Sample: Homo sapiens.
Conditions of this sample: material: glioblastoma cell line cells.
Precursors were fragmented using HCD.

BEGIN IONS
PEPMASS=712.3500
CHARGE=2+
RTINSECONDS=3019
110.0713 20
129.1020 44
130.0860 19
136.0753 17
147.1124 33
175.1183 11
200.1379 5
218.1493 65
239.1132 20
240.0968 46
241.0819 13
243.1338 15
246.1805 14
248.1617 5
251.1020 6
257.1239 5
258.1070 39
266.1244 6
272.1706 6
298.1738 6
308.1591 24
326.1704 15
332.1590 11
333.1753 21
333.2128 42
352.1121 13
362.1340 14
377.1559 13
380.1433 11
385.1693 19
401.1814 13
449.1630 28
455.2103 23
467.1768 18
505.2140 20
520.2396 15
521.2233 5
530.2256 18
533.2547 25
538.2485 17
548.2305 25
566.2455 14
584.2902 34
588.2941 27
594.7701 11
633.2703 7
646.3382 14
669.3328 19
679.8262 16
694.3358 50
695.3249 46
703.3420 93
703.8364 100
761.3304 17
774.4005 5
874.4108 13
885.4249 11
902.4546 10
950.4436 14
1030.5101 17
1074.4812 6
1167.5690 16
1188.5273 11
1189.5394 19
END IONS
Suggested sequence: QQHQQQLAEDAK
P(correct): 0.99
Chemical formula: C58H94N20O22
Calculated mass: 1422.6852 Da
Precursor error: +0.2 ppm
Share of listed intensity explained: 52%
Neutral mass: 1422.685 Da
Peak labels: 110.0713 immonium H; 129.1020 y1-H2O; 130.0860 y1-NH3; 147.1124 y1; 200.1379 y2-H2O; 218.1493 y2; 239.1132 b2-H2O; 240.0968 b2-NH3; 257.1239 b2; 266.1244 internal QH; 333.1753 y3; 377.1559 b3-NH3; 505.2140 b4-NH3; 533.2547 y5; 584.2902 y10 2+; 594.7701 b10-H2O 2+; 633.2703 b5-NH3; 646.3382 y6; 703.3420 parent-H2O 2+; 703.8364 parent-NH3 2+; 761.3304 b6-NH3; 774.4005 y7; 874.4108 b7-NH3; 885.4249 y8-NH3; 902.4546 y8; 1030.5101 y9; 1167.5690 y10; 1188.5273 b10-H2O